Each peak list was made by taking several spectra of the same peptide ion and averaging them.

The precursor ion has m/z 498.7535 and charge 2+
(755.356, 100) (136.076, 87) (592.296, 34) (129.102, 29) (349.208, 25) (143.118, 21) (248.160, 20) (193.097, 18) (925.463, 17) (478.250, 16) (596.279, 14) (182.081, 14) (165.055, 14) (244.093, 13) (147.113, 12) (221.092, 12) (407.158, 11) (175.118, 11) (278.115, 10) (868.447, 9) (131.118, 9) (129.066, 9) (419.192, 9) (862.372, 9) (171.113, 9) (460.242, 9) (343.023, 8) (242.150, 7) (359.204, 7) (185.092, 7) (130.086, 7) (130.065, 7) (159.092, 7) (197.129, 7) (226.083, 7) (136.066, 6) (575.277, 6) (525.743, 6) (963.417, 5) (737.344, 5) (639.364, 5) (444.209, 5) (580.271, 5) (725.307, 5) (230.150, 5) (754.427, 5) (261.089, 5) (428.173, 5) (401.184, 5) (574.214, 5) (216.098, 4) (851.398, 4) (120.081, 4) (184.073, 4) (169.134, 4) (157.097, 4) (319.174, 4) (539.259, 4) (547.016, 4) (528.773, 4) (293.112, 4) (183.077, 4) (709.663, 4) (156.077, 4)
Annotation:
147.113,y1 +K
248.160,y2 +T
349.208,y3 +T
478.250,y4 +E
592.296,y5 +N
755.356,y6 +Y
868.447,y7 +I
925.463,y8 +G
129.066,b2 +AG
242.150,b3 +I
129.102,y1-H2O
130.086,y1-NH3
230.150,y2-H2O
460.242,y4-H2O
737.344,y6-H2O
143.118,internal-GI-CO
171.113,internal-GI
216.098,internal-NE-CO
226.083,internal-NE-H2O
244.093,internal-NE
278.115,internal-YN
407.158,internal-YNE
136.076,imm Y
Proposed sequence: AGIYNETTK
Est. probability: 99%
Mods: none
Elemental formula: C43H69N11O16
Calculated mass: 995.4924 Da
Matched intensity: 63%

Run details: Origin (species): Homo sapiens. Dissociation method: HCD.